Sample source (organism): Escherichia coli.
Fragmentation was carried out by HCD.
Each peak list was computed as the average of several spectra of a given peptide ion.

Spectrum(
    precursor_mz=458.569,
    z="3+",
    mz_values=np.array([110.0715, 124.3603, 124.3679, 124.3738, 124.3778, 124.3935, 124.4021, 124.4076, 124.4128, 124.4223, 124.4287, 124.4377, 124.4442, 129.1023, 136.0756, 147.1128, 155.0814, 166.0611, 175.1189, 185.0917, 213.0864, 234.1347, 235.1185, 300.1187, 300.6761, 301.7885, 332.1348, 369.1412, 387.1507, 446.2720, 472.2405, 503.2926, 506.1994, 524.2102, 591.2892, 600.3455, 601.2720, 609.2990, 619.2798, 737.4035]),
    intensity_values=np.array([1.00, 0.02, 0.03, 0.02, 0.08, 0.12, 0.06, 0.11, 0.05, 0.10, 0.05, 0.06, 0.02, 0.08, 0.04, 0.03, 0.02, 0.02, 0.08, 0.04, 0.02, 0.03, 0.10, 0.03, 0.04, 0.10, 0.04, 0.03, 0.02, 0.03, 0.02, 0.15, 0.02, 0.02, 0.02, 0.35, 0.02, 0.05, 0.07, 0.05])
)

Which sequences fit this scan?
HPDSSIHPGGLTR
Reliability: 0.99

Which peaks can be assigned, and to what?
Imm-H 110.07, internal-PG 155.08, y1 175.12, internal-PD-CO 185.09, internal-PD 213.09, b2 235.12, internal-PDS 300.12, y6^2+ 300.68, b3-H2O 332.13, internal-PDSS 387.15, y4 446.27, y5 503.29, b5-H2O 506.20, b5 524.21, b12-H2O^2+ 591.29, y6 600.35, b6-H2O 619.28, y7 737.40

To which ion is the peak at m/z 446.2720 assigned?
m/z 446.2720 is labelled y4, which refers to the last 4 residues (GLTR), charge 1+.

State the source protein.
Catecholate siderophore receptor Fiu (fiu, P75780), residues 422 to 434.